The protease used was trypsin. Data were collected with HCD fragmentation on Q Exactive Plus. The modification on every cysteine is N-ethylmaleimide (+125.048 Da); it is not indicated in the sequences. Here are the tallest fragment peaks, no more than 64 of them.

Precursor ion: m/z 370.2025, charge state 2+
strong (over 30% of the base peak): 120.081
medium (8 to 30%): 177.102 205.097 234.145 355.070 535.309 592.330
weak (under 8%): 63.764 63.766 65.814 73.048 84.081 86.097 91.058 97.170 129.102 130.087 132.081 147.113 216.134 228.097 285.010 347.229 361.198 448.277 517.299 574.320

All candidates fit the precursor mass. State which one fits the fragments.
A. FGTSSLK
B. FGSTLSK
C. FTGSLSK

B
Ion types: b and y; matched: 5 for A, 7 for B and 4 for C.

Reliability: 99%
Labelled peaks:
* 84.081 = immonium K-NH3
* 86.097 = immonium L/I
* 120.081 = immonium F
* 129.102 = y1-H2O+
* 130.087 = y1-NH3+
* 147.113 = y1+
* 177.102 = a2+
* 205.097 = b2+
* 216.134 = y2-H2O+
* 234.145 = y2+
* 347.229 = y3+
* 361.198 = precursor-H2O++
* 448.277 = y4+
* 517.299 = y5-H2O+
* 535.309 = y5+
* 574.320 = y6-H2O+
* 592.330 = y6+